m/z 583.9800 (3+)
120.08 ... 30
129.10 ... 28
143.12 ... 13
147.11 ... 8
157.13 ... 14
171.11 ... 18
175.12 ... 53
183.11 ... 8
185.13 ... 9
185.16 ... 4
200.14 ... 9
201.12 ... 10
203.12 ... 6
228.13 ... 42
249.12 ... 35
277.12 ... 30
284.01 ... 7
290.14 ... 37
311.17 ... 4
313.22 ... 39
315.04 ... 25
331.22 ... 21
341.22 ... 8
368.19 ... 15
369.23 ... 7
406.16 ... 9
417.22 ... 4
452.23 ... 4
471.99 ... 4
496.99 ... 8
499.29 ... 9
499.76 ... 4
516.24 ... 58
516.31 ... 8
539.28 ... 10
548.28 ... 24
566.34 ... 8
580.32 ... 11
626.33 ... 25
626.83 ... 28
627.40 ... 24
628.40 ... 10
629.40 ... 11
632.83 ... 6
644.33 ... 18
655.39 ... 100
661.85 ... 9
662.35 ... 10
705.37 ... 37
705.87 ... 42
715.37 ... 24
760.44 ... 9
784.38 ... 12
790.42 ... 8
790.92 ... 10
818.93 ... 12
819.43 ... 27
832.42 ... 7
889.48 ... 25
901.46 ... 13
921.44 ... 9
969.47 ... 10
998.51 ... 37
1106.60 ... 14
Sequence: RLGGLSAPPWAKPEDR
Probability correct: 90%
Explained intensity: 38%; Bond coverage: 8 of 15; Source protein: IQ domain-containing protein N (IQCN, Q9H0B3); Position in protein: 787-802; Stretches of unproven order: R1-A7, P13-E14
Marked peaks: 175.12 [y1], 290.14 [y2], 516.24 [y4], 644.33 [y5], 715.37 [y6], 901.46 [y7], 998.51 [y8], 499.76 [y8²⁺], 548.28 [y9²⁺], 655.39 [b7], 1106.60 [b11], 566.34 [b6-H2O], 228.13 [LGG internal], 341.22 [LGGL internal], 452.23 [APPW internal], 580.32 [PPWAK internal]

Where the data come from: The sample was prepared from Homo sapiens. Fragmentation: HCD.